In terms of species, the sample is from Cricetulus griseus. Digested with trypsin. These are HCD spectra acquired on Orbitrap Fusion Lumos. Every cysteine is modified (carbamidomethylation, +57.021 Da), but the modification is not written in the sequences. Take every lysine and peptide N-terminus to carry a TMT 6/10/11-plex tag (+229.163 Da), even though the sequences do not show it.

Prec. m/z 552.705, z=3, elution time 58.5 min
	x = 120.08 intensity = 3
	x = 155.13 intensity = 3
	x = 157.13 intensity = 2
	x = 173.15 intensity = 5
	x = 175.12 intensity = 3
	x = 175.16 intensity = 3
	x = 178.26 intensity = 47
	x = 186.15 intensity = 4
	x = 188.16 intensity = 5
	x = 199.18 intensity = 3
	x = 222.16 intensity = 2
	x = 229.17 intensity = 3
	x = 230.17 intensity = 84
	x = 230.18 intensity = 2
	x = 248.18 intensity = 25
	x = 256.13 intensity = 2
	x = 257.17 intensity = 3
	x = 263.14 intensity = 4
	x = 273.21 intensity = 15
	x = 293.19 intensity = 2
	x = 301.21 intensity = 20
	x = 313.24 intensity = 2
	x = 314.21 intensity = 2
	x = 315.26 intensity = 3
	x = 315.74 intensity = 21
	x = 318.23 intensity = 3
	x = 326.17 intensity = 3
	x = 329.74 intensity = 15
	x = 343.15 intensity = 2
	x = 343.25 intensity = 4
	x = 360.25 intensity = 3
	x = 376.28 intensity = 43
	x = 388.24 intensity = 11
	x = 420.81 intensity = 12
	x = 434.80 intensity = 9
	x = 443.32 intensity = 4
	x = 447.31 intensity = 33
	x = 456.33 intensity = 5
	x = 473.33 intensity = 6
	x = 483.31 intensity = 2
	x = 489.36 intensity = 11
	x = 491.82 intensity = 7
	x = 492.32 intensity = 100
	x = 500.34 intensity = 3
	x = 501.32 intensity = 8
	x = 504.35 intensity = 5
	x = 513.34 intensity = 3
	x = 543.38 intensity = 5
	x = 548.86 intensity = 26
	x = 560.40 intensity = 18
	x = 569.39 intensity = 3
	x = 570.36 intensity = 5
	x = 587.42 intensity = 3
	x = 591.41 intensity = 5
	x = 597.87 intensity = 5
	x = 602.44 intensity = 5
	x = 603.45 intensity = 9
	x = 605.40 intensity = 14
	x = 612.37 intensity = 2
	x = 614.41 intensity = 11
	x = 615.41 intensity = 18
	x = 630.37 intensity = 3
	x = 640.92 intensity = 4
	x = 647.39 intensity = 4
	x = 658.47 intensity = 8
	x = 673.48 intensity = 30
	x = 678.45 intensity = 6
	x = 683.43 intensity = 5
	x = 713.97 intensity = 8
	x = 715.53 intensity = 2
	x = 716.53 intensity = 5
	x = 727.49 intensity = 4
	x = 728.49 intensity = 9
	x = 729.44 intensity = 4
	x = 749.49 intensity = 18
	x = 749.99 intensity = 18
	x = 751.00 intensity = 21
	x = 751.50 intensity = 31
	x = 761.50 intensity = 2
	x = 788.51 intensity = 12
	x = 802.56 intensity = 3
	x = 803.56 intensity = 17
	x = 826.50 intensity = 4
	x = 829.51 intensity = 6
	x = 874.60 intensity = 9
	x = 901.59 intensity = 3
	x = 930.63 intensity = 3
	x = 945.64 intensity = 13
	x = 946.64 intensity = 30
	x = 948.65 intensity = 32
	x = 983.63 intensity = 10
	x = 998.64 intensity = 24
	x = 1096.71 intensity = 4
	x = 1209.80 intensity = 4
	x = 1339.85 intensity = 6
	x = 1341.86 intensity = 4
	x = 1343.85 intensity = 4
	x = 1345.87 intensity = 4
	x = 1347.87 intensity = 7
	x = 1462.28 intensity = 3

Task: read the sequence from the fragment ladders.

Neutral mass 1655.093 Da (precursor m/z 552.705, 3+).

y ions in order from the C-terminus, measured from water plus a proton (19.018):
y1 376.28: +357.26 = K(+229.16)
y2 447.31: +71.03 = A
y3 560.40: +113.09 = L/I
y4 673.48: +113.08 = L/I
y5 788.51: +115.03 = D
y6 901.59: +113.08 = L/I
y7 998.64: +97.05 = P
Spacing between the final y ion and MH+: 657.46 = a gap (could be A + K(+229.16), after taking off the terminal +229.16, in either order)

b ladder (N-terminus first), start = proton (1.007):
b1 301.21: +300.20 = A with the terminal +229.16
b2 658.47: +357.26 = K(+229.16)
b ion 983.63: +325.16 = a gap (residues unknown)
b ion 1096.71: +113.08 = L/I
b ion 1209.80: +113.09 = L/I
Subtracting water and the last b ion from MH+: 428.29 = a gap (could be A + K(+229.16), in either order)

Peptide matched to the spectrum: AKPIDLLAK, computed mass 1655.095 Da. Note that the steps do not separate L from I.

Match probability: 99%
Identified fragments:
230.17: tag ion
273.21: a1
301.21: b1
326.17: internal PID
329.74: b2²⁺
376.28: y1
434.80: b4²⁺
447.31: y2
483.31: b5-H2O²⁺
492.32: b5²⁺
548.86: b6²⁺
560.40: y3
605.40: b7²⁺
640.92: b8²⁺
658.47: b2
673.48: y4
678.45: y8²⁺
683.43: internal KPID
788.51: y5
901.59: y6
983.63: b5
998.64: y7
1096.71: b6
1209.80: b7